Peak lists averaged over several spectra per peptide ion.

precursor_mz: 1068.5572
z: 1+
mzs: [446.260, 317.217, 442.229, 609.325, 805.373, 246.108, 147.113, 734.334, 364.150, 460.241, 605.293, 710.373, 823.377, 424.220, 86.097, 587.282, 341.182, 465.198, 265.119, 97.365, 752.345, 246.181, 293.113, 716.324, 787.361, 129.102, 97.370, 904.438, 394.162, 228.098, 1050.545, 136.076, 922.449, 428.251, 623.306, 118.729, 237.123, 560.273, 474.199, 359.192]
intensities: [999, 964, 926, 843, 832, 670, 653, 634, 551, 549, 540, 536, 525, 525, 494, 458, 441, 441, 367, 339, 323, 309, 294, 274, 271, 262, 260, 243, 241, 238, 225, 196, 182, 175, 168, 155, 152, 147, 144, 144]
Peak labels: {"147.113": "y1 +K", "246.181": "y2 +V", "317.217": "y3 +A", "446.260": "y4 +E", "609.325": "y5 +Y", "710.373": "y6 +T", "246.108": "b3 +SGT", "359.192": "b4 +L", "460.241": "b5 +T", "623.306": "b6 +Y", "752.345": "b7 +E", "823.377": "b8 +A", "922.449": "b9 +V", "129.102": "y1-H2O", "428.251": "y4-H2O", "442.229": "b5-H2O", "605.293": "b6-H2O", "734.334": "b7-H2O", "805.373": "b8-H2O", "904.438": "b9-H2O", "1050.545": "p-H2O", "237.123": "int. TY-CO", "265.119": "int. TY", "293.113": "int. YE", "364.150": "int. YEA", "394.162": "int. TYE", "465.198": "int. TYEA", "86.097": "imm L/I", "136.076": "imm Y"}
Proposed peptide: SGTLTYEAVK - 99%
Monoisotopic mass: 1067.5499 Da
Backbone bonds with an ion: 7 of 9
Source protein: Succinate--CoA ligase [ADP-forming] subunit alpha (sucD, P0AGE9)
Protein's organism: Escherichia coli
Residues whose order the peaks leave open: S1-T3

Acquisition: The sample was sourced from Escherichia coli. Acquired with HCD fragmentation.